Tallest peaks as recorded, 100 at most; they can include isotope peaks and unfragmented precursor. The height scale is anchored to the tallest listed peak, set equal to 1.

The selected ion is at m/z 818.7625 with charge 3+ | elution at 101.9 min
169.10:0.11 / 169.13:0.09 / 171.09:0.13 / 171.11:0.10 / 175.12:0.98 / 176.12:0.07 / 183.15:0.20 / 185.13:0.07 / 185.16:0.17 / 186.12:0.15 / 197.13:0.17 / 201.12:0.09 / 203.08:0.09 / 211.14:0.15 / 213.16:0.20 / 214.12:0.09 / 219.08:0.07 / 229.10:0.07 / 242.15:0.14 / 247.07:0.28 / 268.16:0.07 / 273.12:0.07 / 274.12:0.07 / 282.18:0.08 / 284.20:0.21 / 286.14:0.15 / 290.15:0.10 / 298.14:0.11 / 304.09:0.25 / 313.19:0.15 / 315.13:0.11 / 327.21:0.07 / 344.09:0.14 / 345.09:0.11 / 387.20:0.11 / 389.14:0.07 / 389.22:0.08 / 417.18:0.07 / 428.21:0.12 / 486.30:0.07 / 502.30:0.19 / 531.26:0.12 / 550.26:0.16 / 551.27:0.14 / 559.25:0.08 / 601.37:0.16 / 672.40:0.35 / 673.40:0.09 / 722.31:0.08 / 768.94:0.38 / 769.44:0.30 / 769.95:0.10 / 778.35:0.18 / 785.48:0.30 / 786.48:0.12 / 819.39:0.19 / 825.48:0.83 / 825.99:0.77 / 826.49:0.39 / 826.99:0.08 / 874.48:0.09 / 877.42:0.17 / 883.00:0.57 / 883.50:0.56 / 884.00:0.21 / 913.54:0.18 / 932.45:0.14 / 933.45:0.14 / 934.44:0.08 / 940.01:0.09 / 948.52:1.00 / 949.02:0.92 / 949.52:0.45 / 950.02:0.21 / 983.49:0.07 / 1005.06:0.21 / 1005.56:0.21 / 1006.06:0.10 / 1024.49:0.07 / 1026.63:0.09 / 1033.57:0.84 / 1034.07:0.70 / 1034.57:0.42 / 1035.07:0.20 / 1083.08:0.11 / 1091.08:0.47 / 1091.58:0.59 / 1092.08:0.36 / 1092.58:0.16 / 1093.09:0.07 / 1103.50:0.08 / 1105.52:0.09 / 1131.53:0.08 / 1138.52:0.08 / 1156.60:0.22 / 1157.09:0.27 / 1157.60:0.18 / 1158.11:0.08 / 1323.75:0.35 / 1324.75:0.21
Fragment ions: [(948.52, "y17^2+"), (175.12, "y1"), (949.02, "y17^2+ 13C"), (1033.57, "y19^2+"), (825.48, "y15^2+"), (825.99, "y15^2+ 13C"), (1034.07, "y19^2+ 13C"), (1091.58, "y20^2+ 13C"), (883.00, "y16^2+"), (883.50, "y16^2+ 13C"), (1091.08, "y20^2+"), (949.52, "y17^2+ 13C2"), (1034.57, "y19^2+ 13C2"), (826.49, "y15^2+ 13C2"), (768.94, "y14^2+"), (1092.08, "y20^2+ 13C2"), (672.40, "y6"), (1323.75, "y12"), (785.48, "y7"), (769.44, "y14^2+ 13C"), (247.07, "MD internal"), (1157.09, "y21^2+ 13C"), (304.09, "MDG internal"), (1156.60, "y21^2+"), (884.00, "y16^2+ 13C2"), (1005.56, "y18^2+ 13C"), (950.02, "y17^2+ 13C3"), (1005.06, "y18^2+"), (1324.75, "y12 13C"), (1035.07, "y19^2+ 13C3"), (502.30, "y4"), (1157.60, "y21^2+ 13C2"), (913.54, "y8"), (601.37, "y5"), (1092.58, "y20^2+ 13C3"), (286.14, "DGL internal"), (313.19, "QLA internal"), (242.15, "IQ internal"), (786.48, "y7 13C"), (531.26, "a6"), (1083.08, "b21^2+"), (298.14, "PAE internal"), (169.10, "PA internal"), (1006.06, "y18^2+ 13C2"), (290.15, "y2"), (769.95, "y14^2+ 13C2"), (171.11, "GL internal"), (673.40, "y6 13C"), (1026.63, "y9"), (940.01, "y17-NH3^2+"), (874.48, "y16-NH3^2+"), (203.08, "AM internal"), (389.22, "y3"), (559.25, "b6"), (1158.11, "y21^2+ 13C3"), (1131.53, "b11"), (826.99, "y15^2+ 13C3"), (273.12, "y2-NH3"), (417.18, "MDGL internal"), (389.14, "b4"), (327.21, "LGR internal"), (185.13, "LA internal"), (219.08, "MD-CO internal"), (176.12, "y1 13C")]
Best hit: AAMDGLMDLGRPAEIQLAVLVDR
Conf.: very high, 99%
Not ruled out: none
Elemental formula: C105H180N30O33S2; Share of listed intensity explained: 80%; Cleavages seen: 18 of 22; Order taken from the database: G10-R11, P12-E14
Apparently also in the isolation window: VLALTALQPVIEVGNPLGDYPDR (3+), giving b2 213.16, b3 284.20, y3 387.20, y4 550.26, y6 722.31, y10 1103.50

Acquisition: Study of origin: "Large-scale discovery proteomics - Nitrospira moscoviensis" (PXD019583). The sample was taken from Nitrospira moscoviensis. Sample conditions: run type: fraction series; strain: M-1; genome: NZ_CP011801.1; material: cells; medium: NOB mineral salts medium with nitrite; setting: membrane bioreactor, steady state; extract: soluble protein fraction, high pH reversed-phase fractionated; fraction: high pH fraction 7. The peptides result from digestion with trypsin. Mass spectrometer used: Q Exactive.